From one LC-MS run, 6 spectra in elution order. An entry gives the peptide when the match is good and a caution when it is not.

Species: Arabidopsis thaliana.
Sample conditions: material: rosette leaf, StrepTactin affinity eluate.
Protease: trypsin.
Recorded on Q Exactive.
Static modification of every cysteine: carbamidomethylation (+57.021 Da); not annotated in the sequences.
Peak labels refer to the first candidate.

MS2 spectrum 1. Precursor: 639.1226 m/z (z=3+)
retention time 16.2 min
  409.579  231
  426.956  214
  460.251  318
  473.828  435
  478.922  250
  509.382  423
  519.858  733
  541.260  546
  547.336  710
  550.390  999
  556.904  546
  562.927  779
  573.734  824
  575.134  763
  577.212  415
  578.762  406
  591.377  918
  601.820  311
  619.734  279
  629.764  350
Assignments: none made
Candidate peptides: no confident match

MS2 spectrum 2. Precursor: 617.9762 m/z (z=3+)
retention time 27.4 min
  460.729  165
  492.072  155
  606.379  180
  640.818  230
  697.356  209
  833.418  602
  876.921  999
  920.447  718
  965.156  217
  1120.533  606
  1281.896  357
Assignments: {"640.818": "y10²⁺", "697.356": "y11²⁺", "833.418": "y14²⁺", "876.921": "y15²⁺"}
Candidate peptides:
1. VSGNTIFCLDRDGKNR	strong

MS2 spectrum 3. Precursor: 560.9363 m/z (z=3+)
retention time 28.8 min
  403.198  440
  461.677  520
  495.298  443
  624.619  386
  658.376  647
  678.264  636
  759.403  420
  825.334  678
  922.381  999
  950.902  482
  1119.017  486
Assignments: {"403.198": "y3", "678.264": "y5", "825.334": "y6", "922.381": "y7", "495.298": "b5", "658.376": "b6", "759.403": "b7"}
Candidate peptides:
1. GRPLAYTPFCDNNR	strong

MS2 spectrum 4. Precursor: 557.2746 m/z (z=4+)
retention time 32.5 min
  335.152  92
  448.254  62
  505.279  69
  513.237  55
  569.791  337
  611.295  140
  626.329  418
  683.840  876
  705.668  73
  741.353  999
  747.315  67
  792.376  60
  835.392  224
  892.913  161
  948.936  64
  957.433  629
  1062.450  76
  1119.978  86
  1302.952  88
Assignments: {"335.152": "y2", "611.295": "y4", "569.791": "y8²⁺", "626.329": "y9²⁺", "683.840": "y10²⁺", "741.353": "y11²⁺", "835.392": "y13²⁺", "892.913": "y14²⁺", "957.433": "y15²⁺", "948.936": "y15-NH3²⁺"}
Candidate peptides:
1. IAKEDSTDDIERELYICR	very strong

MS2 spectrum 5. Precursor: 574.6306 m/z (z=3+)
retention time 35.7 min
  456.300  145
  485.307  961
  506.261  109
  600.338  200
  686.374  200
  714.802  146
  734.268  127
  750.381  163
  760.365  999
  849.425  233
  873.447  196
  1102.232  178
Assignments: {"485.307": "y4", "600.338": "y5", "760.365": "y6", "873.447": "y7", "686.374": "b6", "849.425": "b7"}
Candidate peptides:
1. VDKITEYLCDPLQK	strong

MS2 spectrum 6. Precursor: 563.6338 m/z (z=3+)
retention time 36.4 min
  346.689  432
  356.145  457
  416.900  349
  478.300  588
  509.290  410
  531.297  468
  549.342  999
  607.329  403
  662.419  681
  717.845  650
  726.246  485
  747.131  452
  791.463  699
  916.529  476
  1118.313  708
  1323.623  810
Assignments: {"478.300": "y4", "549.342": "y5", "662.419": "y6", "791.463": "y7", "509.290": "y9²⁺", "356.145": "int(PEE)"}
Candidate peptides:
1. ANKVGDSPEEIAAFLK	strong